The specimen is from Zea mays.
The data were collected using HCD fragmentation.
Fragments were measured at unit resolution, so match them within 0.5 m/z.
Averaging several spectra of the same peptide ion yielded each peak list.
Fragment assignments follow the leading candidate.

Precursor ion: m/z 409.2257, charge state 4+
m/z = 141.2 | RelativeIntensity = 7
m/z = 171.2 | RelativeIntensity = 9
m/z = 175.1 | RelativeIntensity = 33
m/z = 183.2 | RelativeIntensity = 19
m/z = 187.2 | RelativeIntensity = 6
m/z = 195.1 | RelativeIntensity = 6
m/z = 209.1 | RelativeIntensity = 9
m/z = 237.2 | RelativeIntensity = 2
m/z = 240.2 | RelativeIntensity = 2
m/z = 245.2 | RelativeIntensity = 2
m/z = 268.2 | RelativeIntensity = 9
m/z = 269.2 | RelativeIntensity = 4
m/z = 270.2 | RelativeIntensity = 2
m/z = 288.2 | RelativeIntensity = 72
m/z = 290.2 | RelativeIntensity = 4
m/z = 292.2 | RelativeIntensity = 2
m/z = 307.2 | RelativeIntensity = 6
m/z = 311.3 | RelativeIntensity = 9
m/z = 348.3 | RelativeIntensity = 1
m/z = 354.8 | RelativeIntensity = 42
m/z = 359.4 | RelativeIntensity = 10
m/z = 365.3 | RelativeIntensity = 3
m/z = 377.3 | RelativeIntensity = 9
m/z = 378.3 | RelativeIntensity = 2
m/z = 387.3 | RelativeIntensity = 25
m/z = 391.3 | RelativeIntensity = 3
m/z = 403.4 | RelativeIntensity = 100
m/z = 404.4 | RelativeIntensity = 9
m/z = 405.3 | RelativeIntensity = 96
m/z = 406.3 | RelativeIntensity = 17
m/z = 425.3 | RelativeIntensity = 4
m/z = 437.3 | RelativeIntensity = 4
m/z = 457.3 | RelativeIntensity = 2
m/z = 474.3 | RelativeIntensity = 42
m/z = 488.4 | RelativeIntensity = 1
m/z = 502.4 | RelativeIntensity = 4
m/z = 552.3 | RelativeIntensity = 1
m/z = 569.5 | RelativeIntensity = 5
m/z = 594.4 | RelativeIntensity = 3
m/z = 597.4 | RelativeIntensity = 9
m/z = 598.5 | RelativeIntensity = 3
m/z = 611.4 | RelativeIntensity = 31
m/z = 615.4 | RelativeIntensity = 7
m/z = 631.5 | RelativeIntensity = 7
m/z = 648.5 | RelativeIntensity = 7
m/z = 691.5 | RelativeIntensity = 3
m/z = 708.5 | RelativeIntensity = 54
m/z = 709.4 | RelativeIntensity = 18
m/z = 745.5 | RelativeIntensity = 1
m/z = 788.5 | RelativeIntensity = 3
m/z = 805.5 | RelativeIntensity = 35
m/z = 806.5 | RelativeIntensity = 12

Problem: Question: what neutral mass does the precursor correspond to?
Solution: The expression (m/z − 1.00728) × 4 evaluates to 1632.874 Da.

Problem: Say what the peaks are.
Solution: y1 175.1 | b3-H2O 288.2 | y2 290.2 | y6++ 354.8 | a4 377.3 | b4-H2O 387.3 | y3 or y7++ 403.4 | b4 405.3 | b4 iso1 406.3 | y4-NH3 457.3 | y4 474.3 | b5 502.4 | y5-NH3 594.4 | b6-H2O 597.4 | b6-H2O iso1 598.5 | y5 611.4 | y6 708.5 | y6 iso1 709.4 | y7-NH3 788.5 | y7 805.5 | y7 iso1 806.5

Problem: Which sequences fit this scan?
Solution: HPAVPIVDPPHAIDR
Estimated confidence: very strong, 99%

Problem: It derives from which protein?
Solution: Inositol-tetrakisphosphate 1-kinase 1 (ITPK1, Q84Y01), residues 87 to 101.

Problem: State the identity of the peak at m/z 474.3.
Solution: The ion observed at m/z 474.3 is y4. It represents the last 4 residues (AIDR), charge 1+.